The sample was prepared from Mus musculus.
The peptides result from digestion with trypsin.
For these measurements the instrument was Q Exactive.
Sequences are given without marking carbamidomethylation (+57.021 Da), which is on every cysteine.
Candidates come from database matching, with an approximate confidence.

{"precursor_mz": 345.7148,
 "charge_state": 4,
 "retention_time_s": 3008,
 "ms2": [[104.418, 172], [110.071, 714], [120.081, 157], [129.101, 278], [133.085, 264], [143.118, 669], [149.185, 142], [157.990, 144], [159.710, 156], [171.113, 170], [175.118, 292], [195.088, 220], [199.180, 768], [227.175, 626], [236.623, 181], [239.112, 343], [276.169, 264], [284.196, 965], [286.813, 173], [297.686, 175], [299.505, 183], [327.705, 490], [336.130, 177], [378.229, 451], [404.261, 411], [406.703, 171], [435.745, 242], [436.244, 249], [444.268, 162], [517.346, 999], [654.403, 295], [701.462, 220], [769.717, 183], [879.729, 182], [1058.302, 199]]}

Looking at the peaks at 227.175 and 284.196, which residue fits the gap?
A difference of 57.021 is observed; it matches glycine (G), residue mass 57.021.

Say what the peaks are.
110.071 H immonium
143.118 int LG-CO
171.113 int LG
175.118 y1
199.180 a2
227.175 b2
239.112 int TH
276.169 y2
284.196 b3
327.705 y5++
378.229 y6++
404.261 y3
435.745 y7++
436.244 y7++ isotope
517.346 y4
654.403 y5

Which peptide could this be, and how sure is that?
ILGLLDTHLKTR, probability 0.99

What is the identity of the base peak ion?
m/z 517.346 is identified as y4, representing the last 4 residues (LKTR), charge 1+.

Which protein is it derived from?
Elongation factor 1-gamma (Eef1g, Q9D8N0), residues 138 to 149.

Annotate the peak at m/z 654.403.
The peak at m/z 654.403 is y5: the last 5 residues (HLKTR), charge 1+.